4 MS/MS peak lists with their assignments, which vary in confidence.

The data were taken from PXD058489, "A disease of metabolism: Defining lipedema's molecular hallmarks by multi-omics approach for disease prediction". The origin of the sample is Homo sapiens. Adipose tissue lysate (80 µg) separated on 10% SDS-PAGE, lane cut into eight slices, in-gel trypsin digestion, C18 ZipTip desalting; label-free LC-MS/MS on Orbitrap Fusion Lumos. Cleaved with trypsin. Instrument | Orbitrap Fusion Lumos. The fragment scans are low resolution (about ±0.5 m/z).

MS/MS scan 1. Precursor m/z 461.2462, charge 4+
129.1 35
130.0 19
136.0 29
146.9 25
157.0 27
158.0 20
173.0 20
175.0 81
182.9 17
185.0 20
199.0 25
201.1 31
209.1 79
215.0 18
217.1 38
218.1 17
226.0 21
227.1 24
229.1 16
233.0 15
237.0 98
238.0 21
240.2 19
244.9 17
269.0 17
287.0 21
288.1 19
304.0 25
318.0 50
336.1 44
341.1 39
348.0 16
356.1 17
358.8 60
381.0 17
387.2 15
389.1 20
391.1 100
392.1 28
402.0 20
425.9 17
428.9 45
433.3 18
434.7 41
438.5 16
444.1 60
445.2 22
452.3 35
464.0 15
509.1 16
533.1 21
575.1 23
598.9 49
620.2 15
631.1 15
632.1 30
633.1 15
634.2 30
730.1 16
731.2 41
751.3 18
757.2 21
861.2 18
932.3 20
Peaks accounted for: 175.0: y1 | 304.0: y2 | 391.1: y3 | 575.1: y5 | 237.0: b2 | 336.1: b3 | 433.3: b4 | 217.1: b4^2+ | 632.1: b6 | 731.2: b7 | 434.7: b8^2+ | 598.9: b12^2+ | 634.2: b13^2+ | 157.0: y1-H2O | 287.0: y2-NH3 | 209.1: a2 | 392.1: y3 M+1 | 633.1: b6 M+1
Rank 1: HVVPAQVHVN[Deamidated]GGALASER 95%
Order not fixed by the main ion series: H1-V2, A5-Q6, V9-G12, L14-A15

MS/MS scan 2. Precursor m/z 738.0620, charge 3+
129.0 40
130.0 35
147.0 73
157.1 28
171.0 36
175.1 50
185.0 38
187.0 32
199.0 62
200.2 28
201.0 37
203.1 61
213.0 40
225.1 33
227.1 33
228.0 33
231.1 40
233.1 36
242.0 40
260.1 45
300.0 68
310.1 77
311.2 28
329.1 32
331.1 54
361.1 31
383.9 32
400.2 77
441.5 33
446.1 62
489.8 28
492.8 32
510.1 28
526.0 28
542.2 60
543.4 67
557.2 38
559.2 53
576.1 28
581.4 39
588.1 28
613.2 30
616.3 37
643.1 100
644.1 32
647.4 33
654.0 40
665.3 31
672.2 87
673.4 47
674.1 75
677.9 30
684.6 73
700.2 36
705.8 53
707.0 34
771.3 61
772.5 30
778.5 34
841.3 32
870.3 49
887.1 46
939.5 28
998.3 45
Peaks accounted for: 147.0: y1 | 260.1: y2 | 331.1: y3 | 446.1: y4 | 559.2: y5 | 672.2: y6 | 771.3: y7 | 870.3: y8 | 778.5: y14^2+ | 171.0: b2 | 242.0: b3 | 492.8: b11^2+ | 557.2: b12^2+ | 157.1: b4^2+ or y3-H2O^2+ | 673.4: y6 M+1 | 772.5: y7 M+1
Rank 1: LGAASLGSDDPETQVVLIN[Deamidated]AIK 98%
Order not fixed by the main ion series: L1-G2, A4-S8, D9-P11, T13-Q14

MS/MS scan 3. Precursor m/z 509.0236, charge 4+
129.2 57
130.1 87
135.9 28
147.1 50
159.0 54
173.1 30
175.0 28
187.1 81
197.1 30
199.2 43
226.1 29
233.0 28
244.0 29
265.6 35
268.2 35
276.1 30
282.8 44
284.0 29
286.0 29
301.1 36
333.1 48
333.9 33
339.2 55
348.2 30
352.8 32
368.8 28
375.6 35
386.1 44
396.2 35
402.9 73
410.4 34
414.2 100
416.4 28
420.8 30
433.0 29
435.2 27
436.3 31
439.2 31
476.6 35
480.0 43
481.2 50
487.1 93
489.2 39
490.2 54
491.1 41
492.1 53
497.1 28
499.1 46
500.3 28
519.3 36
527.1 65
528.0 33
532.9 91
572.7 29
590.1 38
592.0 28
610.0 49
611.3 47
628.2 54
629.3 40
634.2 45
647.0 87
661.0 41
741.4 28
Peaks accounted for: 147.1: y1 | 333.1: y2 | 519.3: y3 | 634.2: y4 | 532.9: y8^2+ | 590.1: y9^2+ | 647.0: y10^2+ | 301.1: b3 | 414.2: b4 | 527.1: b5 | 628.2: b6 | 741.4: b7 | 159.0: Imm-W
Rank 1: KGDILTLLN[Deamidated]STNKDWWK 70%; alternatively KGDILTLLNSTN[Deamidated]KDWWK 30%

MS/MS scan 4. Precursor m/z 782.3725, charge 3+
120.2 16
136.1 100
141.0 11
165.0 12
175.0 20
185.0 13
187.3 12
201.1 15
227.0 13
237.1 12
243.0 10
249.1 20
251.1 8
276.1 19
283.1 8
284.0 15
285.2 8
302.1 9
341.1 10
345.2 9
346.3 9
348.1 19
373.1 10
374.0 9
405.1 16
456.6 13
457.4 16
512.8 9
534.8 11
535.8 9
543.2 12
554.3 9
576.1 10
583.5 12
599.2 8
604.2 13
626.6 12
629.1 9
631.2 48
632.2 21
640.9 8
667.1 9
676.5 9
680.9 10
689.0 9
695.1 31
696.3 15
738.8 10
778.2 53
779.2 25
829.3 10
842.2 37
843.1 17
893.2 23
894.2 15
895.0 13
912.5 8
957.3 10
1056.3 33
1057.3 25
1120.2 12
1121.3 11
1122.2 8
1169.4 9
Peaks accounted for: 175.0: y1 | 695.1: y5 | 348.1: y5^2+ | 842.2: y6 | 957.3: y7 | 1120.2: y8 | 276.1: b2 | 576.1: b5 | 829.3: b8-H2O | 136.1: Imm-Y | 696.3: y5 M+1 | 843.1: y6 M+1
Rank 1: FQAQTLGTTYIYDFPEM[Oxidation]FR via the M+1 peak 80%